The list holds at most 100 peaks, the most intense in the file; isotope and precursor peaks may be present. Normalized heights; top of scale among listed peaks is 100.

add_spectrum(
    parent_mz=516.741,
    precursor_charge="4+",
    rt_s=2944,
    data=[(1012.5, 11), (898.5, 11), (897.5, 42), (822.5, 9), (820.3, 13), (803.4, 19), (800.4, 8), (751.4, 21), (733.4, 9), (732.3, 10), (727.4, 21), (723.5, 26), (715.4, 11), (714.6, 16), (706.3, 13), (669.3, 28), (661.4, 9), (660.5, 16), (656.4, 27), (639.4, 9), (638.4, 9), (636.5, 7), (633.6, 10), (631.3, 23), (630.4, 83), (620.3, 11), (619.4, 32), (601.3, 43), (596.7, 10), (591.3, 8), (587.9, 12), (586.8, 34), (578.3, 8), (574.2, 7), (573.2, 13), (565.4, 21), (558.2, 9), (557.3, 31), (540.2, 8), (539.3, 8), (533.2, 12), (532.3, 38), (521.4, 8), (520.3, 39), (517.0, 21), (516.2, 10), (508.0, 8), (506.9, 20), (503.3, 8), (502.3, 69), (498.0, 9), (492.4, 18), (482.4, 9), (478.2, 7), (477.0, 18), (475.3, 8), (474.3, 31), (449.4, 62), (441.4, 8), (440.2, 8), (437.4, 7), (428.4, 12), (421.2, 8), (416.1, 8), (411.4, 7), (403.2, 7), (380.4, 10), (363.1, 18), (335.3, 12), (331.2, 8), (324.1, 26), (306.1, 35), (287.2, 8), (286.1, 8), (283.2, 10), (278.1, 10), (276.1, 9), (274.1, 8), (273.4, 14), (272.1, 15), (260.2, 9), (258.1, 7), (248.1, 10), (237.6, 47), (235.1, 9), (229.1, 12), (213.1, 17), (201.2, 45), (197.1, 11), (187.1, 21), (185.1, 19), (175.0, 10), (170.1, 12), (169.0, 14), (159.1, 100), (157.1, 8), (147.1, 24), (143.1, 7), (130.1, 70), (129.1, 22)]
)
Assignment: EGHPVVWSC(+57.02)DPMHGNTIK
Match confidence: 99%
Other candidates: none close
Modifications: carbamidomethylation on C9
Formula: C89H134N26O27S2
Calculated monoisotopic mass: 2062.9353 Da
Matched intensity: 48%
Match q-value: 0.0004
Measured neutral mass: 2062.935 Da
Residues whose order the peaks leave open: E1-G2, N15-T16
Identified fragments: [(129.1, "y1-H2O"), (147.1, "y1"), (159.1, "immonium W"), (169.0, "b2-H2O"), (187.1, "b2"), (260.2, "y2"), (306.1, "b3-H2O"), (324.1, "b3"), (335.3, "y6 2+"), (421.2, "b4"), (449.4, "y8 2+"), (475.3, "y4"), (502.3, "b5-H2O"), (503.3, "b5-H2O isotope"), (506.9, "y9 2+"), (520.3, "b5"), (521.4, "b5 isotope"), (532.3, "y5"), (533.2, "y5 isotope"), (586.8, "y10 2+"), (591.3, "a6"), (601.3, "b6-H2O"), (619.4, "b6"), (620.3, "b6 isotope"), (630.4, "y11 2+"), (669.3, "y6"), (723.5, "y12 2+"), (800.4, "y7"), (822.5, "y14 2+"), (897.5, "y8"), (898.5, "y8 isotope"), (1012.5, "y9")]

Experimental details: The study's record names Rhizobium sp. Leaf68 and Sphingomonas sp. Leaf257. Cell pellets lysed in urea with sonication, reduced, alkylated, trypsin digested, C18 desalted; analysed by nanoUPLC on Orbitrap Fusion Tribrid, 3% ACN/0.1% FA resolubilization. Proteins were cut into peptides with trypsin. How were the spectra acquired? On Orbitrap Fusion, using HCD. Expect fragment mass errors of up to 0.5 m/z.